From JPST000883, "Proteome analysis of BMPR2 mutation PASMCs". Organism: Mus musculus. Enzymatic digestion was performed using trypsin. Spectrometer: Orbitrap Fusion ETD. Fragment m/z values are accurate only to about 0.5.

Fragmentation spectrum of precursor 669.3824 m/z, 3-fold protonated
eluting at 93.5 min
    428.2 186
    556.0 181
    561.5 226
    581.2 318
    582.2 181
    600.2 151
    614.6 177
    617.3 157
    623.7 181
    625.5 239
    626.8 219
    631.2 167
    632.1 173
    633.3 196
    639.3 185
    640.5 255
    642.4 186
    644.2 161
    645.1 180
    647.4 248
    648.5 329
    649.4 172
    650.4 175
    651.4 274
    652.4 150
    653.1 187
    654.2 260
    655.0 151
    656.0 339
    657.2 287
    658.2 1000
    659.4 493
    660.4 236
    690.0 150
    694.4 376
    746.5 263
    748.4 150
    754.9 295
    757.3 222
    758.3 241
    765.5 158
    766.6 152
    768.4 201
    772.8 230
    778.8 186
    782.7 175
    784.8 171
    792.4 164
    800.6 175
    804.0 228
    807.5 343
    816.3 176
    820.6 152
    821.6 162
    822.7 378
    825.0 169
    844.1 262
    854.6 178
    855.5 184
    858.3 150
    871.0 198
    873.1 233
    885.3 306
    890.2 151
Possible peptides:
* SPLVAIIIQDAQVPLWDK	90%
Molecular formula: C94H152N22O26 | Theoretical neutral mass: 2005.1248 Da | Precursor error: +0.3 ppm | Residues the ladder does not order: S1-I6, Q9-A11, P14-W16, D17-K18
Fragment ions:
    428.2 186 <?>
    556.0 181 <?>
    561.5 226 <b(11)++>
    581.2 318 <b(6)>
    582.2 181 <?>
    600.2 151 <y(10)++>
    614.6 177 <?>
    617.3 157 <?>
    623.7 181 <?>
    625.5 239 <?>
    626.8 219 <?>
    631.2 167 <?>
    632.1 173 <?>
    633.3 196 <?>
    639.3 185 <?>
    640.5 255 <?>
    642.4 186 <?>
    644.2 161 <?>
    645.1 180 <?>
    647.4 248 <?>
    648.5 329 <?>
    649.4 172 <?>
    650.4 175 <?>
    651.4 274 <?>
    652.4 150 <?>
    653.1 187 <?>
    654.2 260 <?>
    655.0 151 <?>
    656.0 339 <?>
    657.2 287 <?>
    658.2 1000 <y(5)>
    659.4 493 <y(5) M+1>
    660.4 236 <?>
    690.0 150 <?>
    694.4 376 <b(7)>
    746.5 263 <?>
    748.4 150 <?>
    754.9 295 <?>
    757.3 222 <y(6)>
    758.3 241 <?>
    765.5 158 <?>
    766.6 152 <?>
    768.4 201 <?>
    772.8 230 <?>
    778.8 186 <?>
    782.7 175 <?>
    784.8 171 <?>
    792.4 164 <?>
    800.6 175 <?>
    804.0 228 <?>
    807.5 343 <b(8)>
    816.3 176 <?>
    820.6 152 <?>
    821.6 162 <?>
    822.7 378 <?>
    825.0 169 <?>
    844.1 262 <?>
    854.6 178 <?>
    855.5 184 <?>
    858.3 150 <?>
    871.0 198 <?>
    873.1 233 <b(16)++>
    885.3 306 <y(7)>
    890.2 151 <?>